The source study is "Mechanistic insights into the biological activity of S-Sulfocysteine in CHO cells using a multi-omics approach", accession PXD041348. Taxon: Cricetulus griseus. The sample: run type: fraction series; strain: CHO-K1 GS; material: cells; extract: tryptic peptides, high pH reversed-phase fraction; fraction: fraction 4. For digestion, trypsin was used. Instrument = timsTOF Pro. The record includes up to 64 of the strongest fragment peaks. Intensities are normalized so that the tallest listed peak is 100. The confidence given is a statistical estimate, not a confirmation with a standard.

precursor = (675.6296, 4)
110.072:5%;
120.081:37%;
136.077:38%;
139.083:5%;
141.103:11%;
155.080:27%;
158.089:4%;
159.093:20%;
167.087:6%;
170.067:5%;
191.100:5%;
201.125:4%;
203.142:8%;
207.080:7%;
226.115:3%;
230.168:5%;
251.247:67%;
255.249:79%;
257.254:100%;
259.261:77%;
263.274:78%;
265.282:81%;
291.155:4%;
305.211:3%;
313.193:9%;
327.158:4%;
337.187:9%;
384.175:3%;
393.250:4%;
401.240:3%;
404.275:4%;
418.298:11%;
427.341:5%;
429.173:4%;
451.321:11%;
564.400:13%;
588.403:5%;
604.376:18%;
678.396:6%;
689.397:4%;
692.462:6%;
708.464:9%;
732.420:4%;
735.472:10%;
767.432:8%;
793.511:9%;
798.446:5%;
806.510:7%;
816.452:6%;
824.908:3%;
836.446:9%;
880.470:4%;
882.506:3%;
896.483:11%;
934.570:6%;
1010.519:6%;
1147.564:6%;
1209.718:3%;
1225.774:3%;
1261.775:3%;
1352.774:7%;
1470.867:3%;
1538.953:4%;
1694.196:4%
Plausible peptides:
* [+304.2071]-LWYENPGVFSPAQLTQLK[+304.2071] [high, 99%]
Calculated monoisotopic mass: 2698.4980 Da
Precursor error: -3.2 ppm
Matched intensity: 21%
Cleavages seen: 9 of 17
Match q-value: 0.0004
Protein: Peroxidasin (Pxdn, G3HBI1)
Protein positions: 1246-1263
Organism: Cricetulus griseus
Precursor neutral mass: 2698.489 Da
Peak annotations:
120.081	immonium F
136.077	immonium Y
159.093	immonium W
418.298	b1
451.321	y1
564.400	y2
604.376	b2
692.462	y3
767.432	b3
793.511	y4
896.483	b4
1010.519	b5
1147.564	b7-NH3